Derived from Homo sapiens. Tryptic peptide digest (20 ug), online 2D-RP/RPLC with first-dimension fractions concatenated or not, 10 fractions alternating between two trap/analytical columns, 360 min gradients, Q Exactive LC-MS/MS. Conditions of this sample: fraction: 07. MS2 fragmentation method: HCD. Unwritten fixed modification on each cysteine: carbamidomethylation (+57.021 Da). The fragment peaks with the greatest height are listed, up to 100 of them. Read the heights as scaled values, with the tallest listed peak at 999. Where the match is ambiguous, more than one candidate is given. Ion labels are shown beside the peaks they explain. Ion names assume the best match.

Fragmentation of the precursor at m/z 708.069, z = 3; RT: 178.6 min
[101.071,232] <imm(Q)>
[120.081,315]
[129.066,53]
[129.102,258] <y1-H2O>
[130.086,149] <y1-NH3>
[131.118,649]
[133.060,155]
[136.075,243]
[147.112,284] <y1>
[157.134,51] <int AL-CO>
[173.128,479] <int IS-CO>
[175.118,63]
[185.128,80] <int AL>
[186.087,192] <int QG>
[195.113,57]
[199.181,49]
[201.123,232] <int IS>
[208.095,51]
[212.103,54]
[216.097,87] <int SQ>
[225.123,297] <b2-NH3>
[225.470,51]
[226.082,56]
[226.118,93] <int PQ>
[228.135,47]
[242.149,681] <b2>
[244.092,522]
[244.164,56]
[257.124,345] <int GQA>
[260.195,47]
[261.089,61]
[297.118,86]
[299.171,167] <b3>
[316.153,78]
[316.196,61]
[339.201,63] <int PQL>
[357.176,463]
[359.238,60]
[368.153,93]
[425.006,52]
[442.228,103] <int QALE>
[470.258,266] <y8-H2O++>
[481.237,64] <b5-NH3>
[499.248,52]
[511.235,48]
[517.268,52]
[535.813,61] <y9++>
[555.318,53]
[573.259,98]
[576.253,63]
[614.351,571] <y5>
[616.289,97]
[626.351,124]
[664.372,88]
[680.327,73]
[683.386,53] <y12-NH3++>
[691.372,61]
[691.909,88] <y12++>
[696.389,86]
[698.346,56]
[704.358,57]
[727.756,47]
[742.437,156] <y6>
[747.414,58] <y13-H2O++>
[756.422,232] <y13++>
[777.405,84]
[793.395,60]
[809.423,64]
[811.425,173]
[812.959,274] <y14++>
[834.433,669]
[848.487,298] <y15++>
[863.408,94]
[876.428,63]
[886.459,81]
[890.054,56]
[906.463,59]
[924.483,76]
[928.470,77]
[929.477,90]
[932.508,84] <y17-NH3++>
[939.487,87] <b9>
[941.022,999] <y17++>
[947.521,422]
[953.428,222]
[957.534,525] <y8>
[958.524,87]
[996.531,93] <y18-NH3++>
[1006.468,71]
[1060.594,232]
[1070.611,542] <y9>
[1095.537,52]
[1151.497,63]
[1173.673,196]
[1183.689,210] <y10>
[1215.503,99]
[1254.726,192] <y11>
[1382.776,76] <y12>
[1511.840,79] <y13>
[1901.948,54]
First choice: LQGQALEQAIISQKPQLEK
Confidence: 98%
Alternatives: n/a
PTMs: none | Theoretical neutral mass: 2121.1794 Da | Backbone bonds with an ion: 13 of 18 | Precursor neutral mass: 2121.185 Da | Residues the ladder does not order: L1-Q2, S12-Q13, P15-E18